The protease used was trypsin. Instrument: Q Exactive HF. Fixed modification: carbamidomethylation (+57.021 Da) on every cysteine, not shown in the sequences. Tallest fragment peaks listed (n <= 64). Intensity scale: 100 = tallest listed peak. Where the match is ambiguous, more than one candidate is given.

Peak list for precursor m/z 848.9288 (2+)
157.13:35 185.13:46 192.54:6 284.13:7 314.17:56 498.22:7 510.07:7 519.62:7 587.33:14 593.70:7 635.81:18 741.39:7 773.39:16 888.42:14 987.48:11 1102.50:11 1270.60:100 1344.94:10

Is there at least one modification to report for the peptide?
No, nothing to report.

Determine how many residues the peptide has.
Residues: 16.

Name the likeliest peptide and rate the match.
AIELPADVDADNVQAR (prob. 99%)

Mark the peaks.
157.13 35 a2
185.13 46 b2
192.54 6 ?
284.13 7 int. PAD
314.17 56 b3
498.22 7 int. PADVD
510.07 7 ?
519.62 7 ?
587.33 14 y5
593.70 7 ?
635.81 18 y12^2
741.39 7 ?
773.39 16 y7
888.42 14 y8
987.48 11 y9
1102.50 11 y10
1270.60 100 y12
1344.94 10 ?

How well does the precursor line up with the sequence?
Theory gives m/z 848.9287; the error is then +0.2 ppm.

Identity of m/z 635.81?
m/z 635.81, ion y12^2, the last 12 residues (PADVDADNVQAR), charge 2+.